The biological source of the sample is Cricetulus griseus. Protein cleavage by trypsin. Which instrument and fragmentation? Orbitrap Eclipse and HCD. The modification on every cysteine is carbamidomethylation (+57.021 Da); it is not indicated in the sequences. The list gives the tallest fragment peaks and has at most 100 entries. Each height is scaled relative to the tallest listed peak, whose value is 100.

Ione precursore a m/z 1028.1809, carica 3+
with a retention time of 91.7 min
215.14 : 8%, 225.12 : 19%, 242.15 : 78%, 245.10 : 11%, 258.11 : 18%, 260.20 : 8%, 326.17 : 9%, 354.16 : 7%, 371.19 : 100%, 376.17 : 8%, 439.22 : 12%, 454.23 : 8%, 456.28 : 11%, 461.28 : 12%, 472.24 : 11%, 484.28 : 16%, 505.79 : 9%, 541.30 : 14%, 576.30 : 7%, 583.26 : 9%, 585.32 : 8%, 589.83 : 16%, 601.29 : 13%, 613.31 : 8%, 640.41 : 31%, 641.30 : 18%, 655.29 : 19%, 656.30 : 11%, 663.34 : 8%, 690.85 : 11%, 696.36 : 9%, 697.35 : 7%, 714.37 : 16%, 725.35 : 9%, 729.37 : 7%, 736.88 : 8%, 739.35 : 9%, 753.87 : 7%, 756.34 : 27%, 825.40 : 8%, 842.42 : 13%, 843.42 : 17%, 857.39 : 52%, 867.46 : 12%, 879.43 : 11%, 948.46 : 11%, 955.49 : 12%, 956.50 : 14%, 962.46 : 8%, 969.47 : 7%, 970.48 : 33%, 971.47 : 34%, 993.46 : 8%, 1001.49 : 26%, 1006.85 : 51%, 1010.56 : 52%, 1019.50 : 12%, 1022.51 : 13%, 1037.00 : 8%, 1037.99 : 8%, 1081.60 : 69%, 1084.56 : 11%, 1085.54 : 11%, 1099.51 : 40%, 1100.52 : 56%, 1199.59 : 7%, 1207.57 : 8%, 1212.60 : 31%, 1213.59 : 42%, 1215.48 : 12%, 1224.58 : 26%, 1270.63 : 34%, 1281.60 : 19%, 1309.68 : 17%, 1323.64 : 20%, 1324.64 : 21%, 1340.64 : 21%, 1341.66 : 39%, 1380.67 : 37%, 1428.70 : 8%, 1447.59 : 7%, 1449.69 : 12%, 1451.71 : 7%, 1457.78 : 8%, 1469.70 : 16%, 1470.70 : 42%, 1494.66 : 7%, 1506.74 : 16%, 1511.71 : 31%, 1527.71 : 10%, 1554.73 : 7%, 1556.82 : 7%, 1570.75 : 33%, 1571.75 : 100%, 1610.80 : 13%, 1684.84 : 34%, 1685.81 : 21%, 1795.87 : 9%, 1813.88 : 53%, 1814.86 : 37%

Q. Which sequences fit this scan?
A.
1) RVIISAPSADAPM[Oxidation]FVMGVNQDKYDNSLK: probable, 95%

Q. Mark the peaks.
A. {"internal ADA": 258.11, "y2": 260.20, "y4": 461.28, "b10^2": 505.79, "b11^2": 541.30, "y5": 576.30, "b12^2": 589.83, "b6": 640.41, "b13^2": 663.34, "y12^2": 690.85, "b14^2": 736.88, "y6": 739.35, "b16-NH3^2": 843.42, "y7": 867.46, "y15^2": 879.43, "y17-CH4SO^2": 969.47, "y17^2": 1001.49, "parent-CH4SO^3": 1006.85, "b10": 1010.56, "parent-NH3^3": 1022.51, "y18^2": 1037.00, "b11": 1081.60, "y10-NH3": 1207.57, "y10": 1224.58, "y11": 1323.64, "y11 13C": 1324.64, "y12": 1380.67, "y13-NH3": 1494.66, "y13": 1511.71, "y14": 1610.80, "b16-H2O": 1684.84, "b16-NH3": 1685.81}
Apparently also in the isolation window: IQEITEQLEITTSEYEK [z=2] - b2 242.15, b3 371.19, y3 439.22, b4 484.28, b5 585.32, b6 714.37, y6 756.34, y7 857.39, y8 970.48, b9 1084.56, y9 1099.51, y10 1212.60, y12 1469.70, y13 1570.75